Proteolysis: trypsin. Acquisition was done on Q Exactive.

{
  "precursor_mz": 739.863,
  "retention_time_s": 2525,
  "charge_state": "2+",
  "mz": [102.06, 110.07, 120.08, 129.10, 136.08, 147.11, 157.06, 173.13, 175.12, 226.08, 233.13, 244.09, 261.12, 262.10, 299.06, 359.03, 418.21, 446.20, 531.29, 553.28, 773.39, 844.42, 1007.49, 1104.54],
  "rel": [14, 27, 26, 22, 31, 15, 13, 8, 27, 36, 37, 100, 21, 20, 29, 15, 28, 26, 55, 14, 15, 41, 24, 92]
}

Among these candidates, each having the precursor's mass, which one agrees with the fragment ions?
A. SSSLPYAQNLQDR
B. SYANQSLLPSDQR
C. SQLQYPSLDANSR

Final answer: A, SSSLPYAQNLQDR. b and y ions with a match: 8 for A, 2 for B and 1 for C.

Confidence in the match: 99%
Interpreted peaks:
imm. Y	136.08
b2-H2O+	157.06
y1+	175.12
int. PY-CO	233.13
b3-H2O+	244.09
int. PY	261.12
b3+	262.10
y3+	418.21
y4+	531.29
y6+	773.39
y7+	844.42
y8+	1007.49
y9+	1104.54